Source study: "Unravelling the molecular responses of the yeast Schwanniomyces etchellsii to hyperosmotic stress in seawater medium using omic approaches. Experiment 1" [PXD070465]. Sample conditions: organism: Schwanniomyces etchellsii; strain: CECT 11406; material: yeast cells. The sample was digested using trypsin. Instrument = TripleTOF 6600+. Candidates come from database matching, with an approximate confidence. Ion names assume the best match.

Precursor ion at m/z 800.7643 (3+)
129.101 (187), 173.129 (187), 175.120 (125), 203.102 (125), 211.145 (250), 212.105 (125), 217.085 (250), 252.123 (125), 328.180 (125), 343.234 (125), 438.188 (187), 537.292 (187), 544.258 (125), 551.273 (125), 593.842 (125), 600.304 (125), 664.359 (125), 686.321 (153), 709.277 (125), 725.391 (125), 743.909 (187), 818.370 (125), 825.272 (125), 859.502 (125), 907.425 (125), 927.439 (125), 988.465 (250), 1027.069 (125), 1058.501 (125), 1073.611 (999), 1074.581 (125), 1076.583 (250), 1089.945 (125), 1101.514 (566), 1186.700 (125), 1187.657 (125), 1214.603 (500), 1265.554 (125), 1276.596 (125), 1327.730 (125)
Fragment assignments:
343.23 → y3
438.19 → b8^2
551.27 → b10^2
593.84 → y11^2
664.36 → b12^2
1073.61 → y10
1101.51 → b10
1186.70 → y11
1214.60 → b11
What it could be: {"SSNGERDELLIIPGDVSFKPVK": 0.60}
Precursor neutral mass: 2399.271 Da